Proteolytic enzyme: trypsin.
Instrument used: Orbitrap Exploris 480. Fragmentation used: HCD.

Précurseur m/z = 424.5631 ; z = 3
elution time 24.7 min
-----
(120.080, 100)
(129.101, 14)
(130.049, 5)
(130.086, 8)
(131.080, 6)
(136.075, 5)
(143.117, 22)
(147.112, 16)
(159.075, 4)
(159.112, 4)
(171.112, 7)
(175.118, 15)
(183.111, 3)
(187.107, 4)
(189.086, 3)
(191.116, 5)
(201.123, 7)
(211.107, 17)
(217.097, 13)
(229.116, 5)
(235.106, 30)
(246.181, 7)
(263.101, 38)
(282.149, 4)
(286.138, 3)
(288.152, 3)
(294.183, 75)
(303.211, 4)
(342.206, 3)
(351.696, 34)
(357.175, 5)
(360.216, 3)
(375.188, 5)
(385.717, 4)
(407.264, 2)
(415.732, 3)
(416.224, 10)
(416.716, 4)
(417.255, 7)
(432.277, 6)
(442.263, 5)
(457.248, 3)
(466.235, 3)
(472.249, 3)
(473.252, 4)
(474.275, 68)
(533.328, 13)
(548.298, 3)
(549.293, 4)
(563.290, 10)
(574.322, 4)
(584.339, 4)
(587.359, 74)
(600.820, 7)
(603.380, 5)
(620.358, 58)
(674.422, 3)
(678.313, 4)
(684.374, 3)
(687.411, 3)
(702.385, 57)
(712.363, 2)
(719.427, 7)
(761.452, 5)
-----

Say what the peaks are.
y1+ +K = 147.112, y2+ +F = 294.183, y3+ +L = 407.264, y5+ +PV = 603.380, y6+ +A = 674.422, y7+ +S = 761.452, y11++ = 600.820, b2+ +AS = 159.075, b11++ = 563.290, y1-H2O+ = 129.101, y1-NH3+ = 130.086, y10-H2O++ = 548.298, a2+ = 131.080, imm. F = 120.080

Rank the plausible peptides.
ASQSHSAPVLFK, probability 0.99

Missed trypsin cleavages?
There are none.